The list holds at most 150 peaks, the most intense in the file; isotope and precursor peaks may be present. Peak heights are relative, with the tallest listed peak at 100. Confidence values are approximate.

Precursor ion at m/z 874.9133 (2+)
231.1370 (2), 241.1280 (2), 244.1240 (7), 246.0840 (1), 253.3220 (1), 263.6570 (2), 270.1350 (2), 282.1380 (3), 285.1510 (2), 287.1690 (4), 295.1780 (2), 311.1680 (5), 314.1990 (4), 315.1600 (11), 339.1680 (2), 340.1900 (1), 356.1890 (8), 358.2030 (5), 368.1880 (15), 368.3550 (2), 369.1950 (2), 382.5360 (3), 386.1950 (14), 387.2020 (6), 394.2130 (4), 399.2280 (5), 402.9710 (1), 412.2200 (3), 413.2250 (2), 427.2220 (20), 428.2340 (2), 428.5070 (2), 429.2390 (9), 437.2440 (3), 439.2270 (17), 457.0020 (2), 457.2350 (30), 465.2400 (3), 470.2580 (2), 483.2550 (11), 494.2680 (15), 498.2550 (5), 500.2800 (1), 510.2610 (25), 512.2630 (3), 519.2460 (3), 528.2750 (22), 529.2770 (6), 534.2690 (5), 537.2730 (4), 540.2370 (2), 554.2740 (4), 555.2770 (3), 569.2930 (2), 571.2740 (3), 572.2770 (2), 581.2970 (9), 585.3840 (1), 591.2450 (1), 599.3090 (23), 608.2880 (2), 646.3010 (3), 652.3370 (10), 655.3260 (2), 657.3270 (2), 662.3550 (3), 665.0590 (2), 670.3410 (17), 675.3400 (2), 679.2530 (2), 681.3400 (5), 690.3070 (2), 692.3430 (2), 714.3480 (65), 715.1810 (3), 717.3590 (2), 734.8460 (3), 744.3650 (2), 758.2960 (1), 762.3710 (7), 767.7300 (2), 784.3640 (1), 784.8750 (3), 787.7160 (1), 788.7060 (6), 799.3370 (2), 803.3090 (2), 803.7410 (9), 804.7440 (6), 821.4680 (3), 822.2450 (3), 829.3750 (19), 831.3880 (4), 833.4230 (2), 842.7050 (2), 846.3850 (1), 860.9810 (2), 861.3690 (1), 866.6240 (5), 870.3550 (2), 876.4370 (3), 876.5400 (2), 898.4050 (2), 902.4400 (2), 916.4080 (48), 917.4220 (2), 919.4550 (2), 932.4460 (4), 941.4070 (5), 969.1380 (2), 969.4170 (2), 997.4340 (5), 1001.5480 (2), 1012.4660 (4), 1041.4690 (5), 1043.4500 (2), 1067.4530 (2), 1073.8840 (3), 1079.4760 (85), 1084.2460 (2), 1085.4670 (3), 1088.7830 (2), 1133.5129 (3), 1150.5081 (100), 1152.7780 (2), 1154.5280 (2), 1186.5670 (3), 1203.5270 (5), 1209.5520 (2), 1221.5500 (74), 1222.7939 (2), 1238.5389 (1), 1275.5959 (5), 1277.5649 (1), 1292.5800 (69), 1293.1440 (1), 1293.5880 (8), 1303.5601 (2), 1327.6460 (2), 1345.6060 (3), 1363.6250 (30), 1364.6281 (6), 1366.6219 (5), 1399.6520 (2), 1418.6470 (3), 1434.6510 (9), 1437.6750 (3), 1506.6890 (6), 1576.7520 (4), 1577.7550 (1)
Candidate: TAAAAAAAAYSDGYGRVY (confidence 99%)
PTMs: none; Calculated mass: 1747.8166 Da; Error: -2.6 ppm; Matched intensity: 71%; Bonds covered: 16 of 17; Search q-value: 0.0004; Source protein: RNA binding protein fox-1 homolog 2 (RBFOX2, O43251); Species: Homo sapiens; Observed mass: 1747.812 Da
Explained peaks:
- y10, 1150.5081
- y9, 1079.4760
- y11, 1221.5500
- y12, 1292.5800
- y6, 714.3480
- y8, 916.4080
- y13, 1363.6250
- b6, 457.2350
- b7-H2O, 510.2610
- b8, 599.3090
- b7, 528.2750
- y7, 829.3750
- b9, 670.3410
- b6-H2O, 439.2270
- b5-H2O, 368.1880
- y4, 494.2680
- b5, 386.1950
- b4, 315.1600
- b9-H2O, 652.3370
- y14, 1434.6510
- a6, 429.2390
- b8-H2O, 581.2970
- y12 13C, 1293.5880
- b3, 244.1240
- b7 13C, 529.2770
- y13 13C, 1364.6281
- b5 13C, 387.2020
- y11-H2O, 1203.5270
- a5, 358.2030
- y16, 1576.7520
- a4, 287.1690
- y3, 437.2440
- y13-H2O, 1345.6060
- b16^2+, 734.8460
- y9^2+, 540.2370
- y8 13C, 917.4220
- y8-H2O, 898.4050
- int. AAAA, 285.1510
- b10, 833.4230
- y5, 657.3270
- b5-H2O 13C, 369.1950
- b11-H2O, 902.4400
- y16 13C, 1577.7550
- a7, 500.2800
- b17^2+, 784.3640

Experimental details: Organism: Homo sapiens. The study maps the HLA class I immunopeptidome of mesothelioma to find candidate vaccine antigens such as cancer-testis antigens, endogenous retrovirus peptides and modified peptides. This deposit holds four pleural effusion cell samples, one per patient with epithelioid mesothelioma, each analysed once; there is no control group. No enzymatic digestion preceded the measurement of these peptides. Note that the instrument was Bruker Daltonics timsTOF series.